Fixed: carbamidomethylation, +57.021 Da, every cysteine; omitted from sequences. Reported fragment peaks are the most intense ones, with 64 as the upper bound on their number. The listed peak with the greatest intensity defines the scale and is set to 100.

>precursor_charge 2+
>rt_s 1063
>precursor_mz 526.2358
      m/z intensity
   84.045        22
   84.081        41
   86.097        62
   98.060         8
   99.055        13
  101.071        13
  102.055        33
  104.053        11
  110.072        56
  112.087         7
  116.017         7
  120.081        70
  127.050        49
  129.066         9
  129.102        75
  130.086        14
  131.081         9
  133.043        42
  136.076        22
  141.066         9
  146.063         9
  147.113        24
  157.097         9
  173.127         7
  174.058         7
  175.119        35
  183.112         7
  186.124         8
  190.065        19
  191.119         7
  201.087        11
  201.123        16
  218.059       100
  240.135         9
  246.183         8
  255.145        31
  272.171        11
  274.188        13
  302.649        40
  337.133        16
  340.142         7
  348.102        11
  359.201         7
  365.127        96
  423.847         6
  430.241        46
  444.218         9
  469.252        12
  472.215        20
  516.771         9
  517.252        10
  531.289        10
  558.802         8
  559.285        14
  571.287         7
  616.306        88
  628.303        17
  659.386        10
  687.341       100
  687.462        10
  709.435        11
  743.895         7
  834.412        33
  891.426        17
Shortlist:
1. CGFAGEASPR	near certain
Modified residues: only the fixed ones
Elemental formula: C43H66N14O15S
Calculated monoisotopic mass: 1050.4553 Da
Precursor error: +1.7 ppm
Intensity explained: 54%
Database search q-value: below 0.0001
Precursor neutral mass: 1050.457 Da
Peaks accounted for: 218.059: b2+ | 687.341: y7+ | 365.127: b3+ | 616.306: y6+ | 120.081: immonium F | 430.241: y4+ | 133.043: a1+ | 175.119: y1+ | 834.412: y8+ | 102.055: immonium E | 255.145: y2-NH3+ | 84.045: immonium E-H2O | 190.065: a2+ | 891.426: y9+ | 337.133: a3+ | 559.285: y5+ | 101.071: internal AG-CO | 272.171: y2+ | 201.087: internal EA | 129.066: internal AG | 359.201: y3+ | 112.087: immonium R-NH3

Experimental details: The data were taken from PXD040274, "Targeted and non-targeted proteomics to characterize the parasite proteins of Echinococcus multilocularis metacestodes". The sample was prepared from Echinococcus multilocularis. The sample: material: metacestode vesicle tissue; method: nanoLC C18, Q Exactive, data-dependent label-free. Digestion was done with trypsin. Fragmentation type: HCD.